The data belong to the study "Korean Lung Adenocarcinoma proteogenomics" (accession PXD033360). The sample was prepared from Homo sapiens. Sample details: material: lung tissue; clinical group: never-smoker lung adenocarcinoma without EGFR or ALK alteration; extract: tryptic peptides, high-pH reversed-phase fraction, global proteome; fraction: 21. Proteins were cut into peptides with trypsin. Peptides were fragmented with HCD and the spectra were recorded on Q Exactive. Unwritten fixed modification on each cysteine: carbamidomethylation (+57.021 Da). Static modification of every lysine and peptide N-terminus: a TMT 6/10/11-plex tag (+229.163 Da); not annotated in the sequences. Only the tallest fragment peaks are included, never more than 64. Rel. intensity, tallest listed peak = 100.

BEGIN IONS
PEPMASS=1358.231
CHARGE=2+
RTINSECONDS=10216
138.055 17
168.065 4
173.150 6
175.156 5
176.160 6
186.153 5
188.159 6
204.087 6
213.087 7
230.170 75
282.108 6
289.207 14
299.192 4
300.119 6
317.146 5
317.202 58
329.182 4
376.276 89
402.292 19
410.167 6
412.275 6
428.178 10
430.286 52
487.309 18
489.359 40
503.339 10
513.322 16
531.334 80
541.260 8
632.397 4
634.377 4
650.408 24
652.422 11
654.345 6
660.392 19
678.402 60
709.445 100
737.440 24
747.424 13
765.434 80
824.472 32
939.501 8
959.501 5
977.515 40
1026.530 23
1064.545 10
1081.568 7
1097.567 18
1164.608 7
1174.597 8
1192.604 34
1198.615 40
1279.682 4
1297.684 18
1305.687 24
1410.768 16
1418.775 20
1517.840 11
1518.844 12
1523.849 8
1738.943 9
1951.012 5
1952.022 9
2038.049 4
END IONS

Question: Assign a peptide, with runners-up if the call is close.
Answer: SLTFSPDSQLLVTASDDGYIK
Estimated confidence: high
Close rivals: nothing close

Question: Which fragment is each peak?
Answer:
213.087 int. PD
230.170 tag ion
282.108 int. SPD-H2O
289.207 a1
300.119 int. SPD
317.202 b1
329.182 int. SQL
376.276 y1
402.292 a2
412.275 b2-H2O
428.178 int. PDSQ
430.286 b2
489.359 y2
503.339 a3
513.322 b3-H2O
531.334 b3
541.260 int. PDSQL
650.408 a4
652.422 y3
654.345 int. PDSQLL
660.392 b4-H2O
678.402 b4
709.445 y4
737.440 a5
747.424 b5-H2O
765.434 b5
824.472 y5
939.501 y6
959.501 b7-H2O
977.515 b7
1026.530 y7
1064.545 b8
1097.567 y8
1164.608 a9
1174.597 b9-H2O
1192.604 b9
1198.615 y9
1279.682 y10-H2O
1297.684 y10
1305.687 b10
1410.768 y11
1418.775 b11
1517.840 b12
1518.844 b12+i
1523.849 y12
1738.943 y14
1951.012 y16
1952.022 y16+i
2038.049 y17